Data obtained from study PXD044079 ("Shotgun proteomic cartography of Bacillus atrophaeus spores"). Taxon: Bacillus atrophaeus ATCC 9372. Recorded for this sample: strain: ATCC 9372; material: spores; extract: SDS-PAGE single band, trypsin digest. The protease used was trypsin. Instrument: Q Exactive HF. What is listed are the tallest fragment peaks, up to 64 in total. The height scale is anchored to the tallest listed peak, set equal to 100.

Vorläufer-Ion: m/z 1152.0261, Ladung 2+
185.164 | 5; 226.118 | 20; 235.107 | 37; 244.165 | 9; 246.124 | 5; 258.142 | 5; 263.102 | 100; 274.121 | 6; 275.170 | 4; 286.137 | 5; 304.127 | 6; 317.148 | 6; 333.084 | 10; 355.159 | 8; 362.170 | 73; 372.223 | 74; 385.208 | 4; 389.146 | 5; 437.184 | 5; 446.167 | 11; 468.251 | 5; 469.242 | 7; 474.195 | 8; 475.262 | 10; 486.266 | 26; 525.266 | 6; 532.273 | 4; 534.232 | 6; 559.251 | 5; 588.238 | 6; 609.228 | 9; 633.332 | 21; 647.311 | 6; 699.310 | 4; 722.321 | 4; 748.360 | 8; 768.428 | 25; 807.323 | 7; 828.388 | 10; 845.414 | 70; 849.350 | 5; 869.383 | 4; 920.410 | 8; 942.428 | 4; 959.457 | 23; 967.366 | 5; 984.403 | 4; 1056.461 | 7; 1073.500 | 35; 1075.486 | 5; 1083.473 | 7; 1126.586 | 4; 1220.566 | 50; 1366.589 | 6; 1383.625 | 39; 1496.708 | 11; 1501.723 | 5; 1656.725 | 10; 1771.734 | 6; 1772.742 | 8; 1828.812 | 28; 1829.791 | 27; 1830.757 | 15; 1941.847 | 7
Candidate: DFVIGDC[Carbamidomethyl]LYFNNPDFNPQK
Match confidence: 0.99
Modified residues: carbamidomethylation on C7
Theoretical neutral mass: 2302.0365 Da
Precursor mass error: +0.5 ppm
Matched intensity: 80%
Bonds covered: 16 of 18
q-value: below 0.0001
Species: Bacillus atrophaeus
Annotated peaks:
185.164 | 5 [n/a]; 226.118 | 20 [internal-PQ]; 235.107 | 37 [a2+]; 244.165 | 9 [n/a]; 246.124 | 5 [internal-C[Carbamidomethyl]L-CO]; 258.142 | 5 [y2-NH3+]; 263.102 | 100 [b2+]; 274.121 | 6 [internal-C[Carbamidomethyl]L]; 275.170 | 4 [y2+]; 286.137 | 5 [internal-IGD]; 304.127 | 6 [n/a]; 317.148 | 6 [n/a]; 333.084 | 10 [internal-GDC[Carbamidomethyl]]; 355.159 | 8 [n/a]; 362.170 | 73 [b3+]; 372.223 | 74 [y3+]; 385.208 | 4 [internal-VIGD]; 389.146 | 5 [internal-DC[Carbamidomethyl]L]; 437.184 | 5 [internal-C[Carbamidomethyl]LY]; 446.167 | 11 [internal-IGDC[Carbamidomethyl]]; 468.251 | 5 [n/a]; 469.242 | 7 [y4-NH3+]; 474.195 | 8 [internal-NPDF]; 475.262 | 10 [b4+]; 486.266 | 26 [y4+]; 525.266 | 6 [n/a]; 532.273 | 4 [b5+]; 534.232 | 6 [n/a]; 559.251 | 5 [n/a]; 588.238 | 6 [n/a]; 609.228 | 9 [n/a]; 633.332 | 21 [y5+]; 647.311 | 6 [b6+]; 699.310 | 4 [internal-PDFNPQ]; 722.321 | 4 [n/a]; 748.360 | 8 [y6+]; 768.428 | 25 [n/a]; 807.323 | 7 [b7+]; 828.388 | 10 [y7-NH3+]; 845.414 | 70 [y7+]; 849.350 | 5 [n/a]; 869.383 | 4 [n/a]; 920.410 | 8 [b8+]; 942.428 | 4 [y8-NH3+]; 959.457 | 23 [y8+]; 967.366 | 5 [n/a]; 984.403 | 4 [n/a]; 1056.461 | 7 [y9-NH3+]; 1073.500 | 35 [y9+]; 1075.486 | 5 [n/a]; 1083.473 | 7 [b9+]; 1126.586 | 4 [n/a]; 1220.566 | 50 [y10+]; 1366.589 | 6 [y11-NH3+]; 1383.625 | 39 [y11+]; 1496.708 | 11 [y12+]; 1501.723 | 5 [n/a]; 1656.725 | 10 [y13+]; 1771.734 | 6 [n/a]; 1772.742 | 8 [n/a]; 1828.812 | 28 [y15+]; 1829.791 | 27 [n/a]; 1830.757 | 15 [n/a]; 1941.847 | 7 [y16+]